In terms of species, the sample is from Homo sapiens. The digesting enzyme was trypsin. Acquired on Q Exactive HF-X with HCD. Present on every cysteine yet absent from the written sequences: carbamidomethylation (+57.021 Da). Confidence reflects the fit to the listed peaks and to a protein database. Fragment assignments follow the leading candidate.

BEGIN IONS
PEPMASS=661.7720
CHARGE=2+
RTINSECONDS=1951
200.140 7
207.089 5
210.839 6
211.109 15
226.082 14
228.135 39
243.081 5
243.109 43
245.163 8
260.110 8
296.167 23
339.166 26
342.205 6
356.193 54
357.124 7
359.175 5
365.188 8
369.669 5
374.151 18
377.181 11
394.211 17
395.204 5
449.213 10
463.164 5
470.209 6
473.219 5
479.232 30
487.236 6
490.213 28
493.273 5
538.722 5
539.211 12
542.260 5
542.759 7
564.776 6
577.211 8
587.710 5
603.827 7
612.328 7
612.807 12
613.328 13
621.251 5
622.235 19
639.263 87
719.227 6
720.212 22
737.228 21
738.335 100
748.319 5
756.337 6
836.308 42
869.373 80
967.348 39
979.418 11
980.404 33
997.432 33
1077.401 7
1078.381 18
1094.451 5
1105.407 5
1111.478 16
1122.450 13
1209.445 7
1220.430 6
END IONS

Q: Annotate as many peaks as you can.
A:
296.167: y2 +DR[+6.0201]
463.164: y3 +S[+79.9663]
577.211: y4 +N
836.308: y6 +VC
967.348: y7 +M
1209.445: y9 +NQ
228.135: b2 +IN
356.193: b3 +Q
487.236: b4 +M
365.188: y3-H3PO4
479.232: y4-H3PO4
639.263: y5-H3PO4
719.227: y5-H2O
720.212: y5-NH3
738.335: y6-H3PO4
369.669: y6-H3PO4^2
869.373: y7-H3PO4
997.432: y8-H3PO4
1077.401: y8-H2O
1078.381: y8-NH3
1111.478: y9-H3PO4
211.109: b2-NH3
339.166: b3-NH3
470.209: b4-NH3
200.140: a2
243.109: int NQ
359.175: int QMV
374.151: int NQM
473.219: int NQMV

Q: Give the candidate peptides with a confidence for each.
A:
- INQMVCNS[+79.9663]DR[+6.0201] (confidence 99%)